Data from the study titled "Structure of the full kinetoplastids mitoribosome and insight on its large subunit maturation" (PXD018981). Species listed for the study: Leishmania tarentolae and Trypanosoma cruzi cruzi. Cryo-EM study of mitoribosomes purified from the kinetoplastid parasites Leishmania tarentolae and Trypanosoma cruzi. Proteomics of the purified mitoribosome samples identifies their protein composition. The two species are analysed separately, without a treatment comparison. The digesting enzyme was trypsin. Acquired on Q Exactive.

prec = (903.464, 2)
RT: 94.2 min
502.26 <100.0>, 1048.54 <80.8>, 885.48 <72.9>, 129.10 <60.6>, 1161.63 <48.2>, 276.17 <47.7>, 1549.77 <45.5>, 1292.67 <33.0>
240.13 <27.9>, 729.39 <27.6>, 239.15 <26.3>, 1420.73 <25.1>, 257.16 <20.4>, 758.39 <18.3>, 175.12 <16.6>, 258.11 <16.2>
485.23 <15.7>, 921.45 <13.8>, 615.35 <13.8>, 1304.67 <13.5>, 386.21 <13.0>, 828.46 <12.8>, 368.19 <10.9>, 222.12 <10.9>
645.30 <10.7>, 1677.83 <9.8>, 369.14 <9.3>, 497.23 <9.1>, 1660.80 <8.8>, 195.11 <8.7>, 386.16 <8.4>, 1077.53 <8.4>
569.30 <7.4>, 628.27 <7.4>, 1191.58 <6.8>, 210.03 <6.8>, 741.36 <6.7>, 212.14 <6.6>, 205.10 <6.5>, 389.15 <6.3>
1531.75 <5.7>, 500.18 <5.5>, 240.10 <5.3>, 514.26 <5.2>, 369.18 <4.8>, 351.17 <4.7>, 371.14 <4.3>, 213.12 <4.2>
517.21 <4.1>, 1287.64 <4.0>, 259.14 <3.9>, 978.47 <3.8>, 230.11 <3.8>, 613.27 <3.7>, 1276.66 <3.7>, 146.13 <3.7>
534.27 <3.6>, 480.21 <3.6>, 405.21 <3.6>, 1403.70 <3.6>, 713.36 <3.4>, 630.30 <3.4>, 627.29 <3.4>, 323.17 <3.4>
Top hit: KQEQMLYGVNIPETR, confident, 99%
Elemental formula: C78H128N22O25S | Monoisotopic mass: 1804.9142 Da | Matched intensity: 82% | Backbone bonds with an ion: 14 of 14 | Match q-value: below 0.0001 | Precursor neutral mass: 1804.913 Da
Fragment assignments:
mz,ion
175.12,y1
230.11,internal QE-CO
239.15,b2-H2O
240.10,internal QE-H2O
240.13,b2-NH3
257.16,b2
258.11,internal QE
259.14,y2-NH3
276.17,y2
368.19,b3-H2O
369.18,b3-NH3
371.14,internal EQM-H2O
389.15,internal EQM
405.21,y3
485.23,y4-NH3
497.23,b4-NH3
502.26,y4
514.26,b4
517.21,internal QEQM
615.35,y5
627.29,b5-H2O
628.27,b5-NH3
645.30,b5
729.39,y6
741.36,b6-NH3
758.39,b6
828.46,y7
885.48,y8
921.45,b7
978.47,b8
1048.54,y9
1077.53,b9
1161.63,y10
1191.58,b10
1276.66,a11
1287.64,b11-NH3
1292.67,y11
1304.67,b11
1403.70,y12-NH3
1420.73,y12
1531.75,y13-H2O
1549.77,y13
1660.80,y14-NH3
1677.83,y14